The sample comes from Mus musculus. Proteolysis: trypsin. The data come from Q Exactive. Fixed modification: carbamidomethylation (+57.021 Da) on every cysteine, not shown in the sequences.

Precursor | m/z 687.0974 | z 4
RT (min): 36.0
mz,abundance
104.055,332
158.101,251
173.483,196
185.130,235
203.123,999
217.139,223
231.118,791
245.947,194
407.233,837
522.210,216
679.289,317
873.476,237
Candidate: MVMIQDGPQNTGADKPLRITGDPYK
Reliability: 60%
Next best: other (40%)
Measured neutral mass: 2744.360 Da
Fragment annotation:
407.23,y3
873.48,y16^2
231.12,b2
203.12,a2
104.06,imm. M